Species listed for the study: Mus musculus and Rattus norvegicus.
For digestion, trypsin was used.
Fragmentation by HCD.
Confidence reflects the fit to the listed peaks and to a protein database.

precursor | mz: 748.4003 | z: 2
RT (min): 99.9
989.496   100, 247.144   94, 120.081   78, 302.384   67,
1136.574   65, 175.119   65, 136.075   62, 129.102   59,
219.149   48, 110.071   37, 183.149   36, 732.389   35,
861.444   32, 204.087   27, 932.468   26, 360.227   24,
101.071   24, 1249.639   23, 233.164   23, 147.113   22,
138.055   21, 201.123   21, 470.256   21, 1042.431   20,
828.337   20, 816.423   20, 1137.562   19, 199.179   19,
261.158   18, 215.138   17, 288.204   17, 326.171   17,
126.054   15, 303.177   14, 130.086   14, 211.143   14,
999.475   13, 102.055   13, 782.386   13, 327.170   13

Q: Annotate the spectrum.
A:
* 101.071 = immonium Q
* 102.055 = immonium E
* 120.081 = immonium F
* 175.119 = y1+
* 219.149 = a2+
* 233.164 = int FL-CO
* 247.144 = b2+
* 261.158 = int FL
* 303.177 = y2+
* 360.227 = b3+
* 732.389 = y6+
* 861.444 = y7+
* 932.468 = y8+
* 989.496 = y9+
* 1136.574 = y10+
* 1137.562 = y10+ iso1
* 1249.639 = y11+

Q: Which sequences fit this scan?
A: VFLFGAETSQIQR
Match confidence: very strong, 99%
Competing matches: none close